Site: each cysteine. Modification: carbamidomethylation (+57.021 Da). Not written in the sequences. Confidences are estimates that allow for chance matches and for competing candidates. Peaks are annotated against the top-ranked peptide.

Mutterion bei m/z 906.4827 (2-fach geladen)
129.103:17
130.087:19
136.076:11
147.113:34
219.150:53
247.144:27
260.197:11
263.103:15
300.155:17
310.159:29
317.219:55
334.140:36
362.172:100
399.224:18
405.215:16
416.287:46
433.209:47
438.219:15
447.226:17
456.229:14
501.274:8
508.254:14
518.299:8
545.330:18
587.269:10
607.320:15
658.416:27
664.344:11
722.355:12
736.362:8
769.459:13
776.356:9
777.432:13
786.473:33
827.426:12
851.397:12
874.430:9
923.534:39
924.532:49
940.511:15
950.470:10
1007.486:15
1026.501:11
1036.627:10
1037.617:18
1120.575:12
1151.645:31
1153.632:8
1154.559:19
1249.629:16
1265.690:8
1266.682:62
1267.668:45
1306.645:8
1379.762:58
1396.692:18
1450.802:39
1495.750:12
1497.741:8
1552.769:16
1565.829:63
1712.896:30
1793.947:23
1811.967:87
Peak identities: 147.113 y1, 260.197 y2, 317.219 y3, 416.287 y4, 545.330 y5, 658.416 y6, 786.473 y7, 923.534 y8, 1036.627 y9, 1151.645 y10, 1266.682 y11, 1379.762 y12, 1450.802 y13, 1565.829 y14, 1712.896 y15, 247.144 b2, 362.172 b3, 433.209 b4, 776.356 b7, 1026.501 b9, 1154.559 b10, 1396.692 b12, 1495.750 b13, 1552.769 b14, 129.103 y1-H2O, 130.087 y1-NH3, 769.459 y7-NH3, 1249.629 b11-H2O, 219.150 a2, 405.215 a4, 1811.967 p, 263.103 internal FD, 300.155 internal DAL, 334.140 internal FDA, 399.224 internal LEVG, 447.226 internal FDAL, 508.254 internal HQLE
Proposed peptide: VFDALN[Deamidated]DIHQLEVGIK (98%)
Modifications: deamidation on N6
Calculated mass: 1810.9465 Da
Bond coverage: 15 of 15
Measured neutral mass: 1810.951 Da

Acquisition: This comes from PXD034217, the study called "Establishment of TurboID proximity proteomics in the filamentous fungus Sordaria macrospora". Source species: Sordaria macrospora. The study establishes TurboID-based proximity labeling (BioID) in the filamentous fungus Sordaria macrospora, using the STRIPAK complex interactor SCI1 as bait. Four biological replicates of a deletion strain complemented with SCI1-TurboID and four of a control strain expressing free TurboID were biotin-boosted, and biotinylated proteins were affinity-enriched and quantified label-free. Digest: trypsin. These spectra were measured on Q Exactive HF. Fragments with a clear isotope pattern were recalculated as singly charged ions.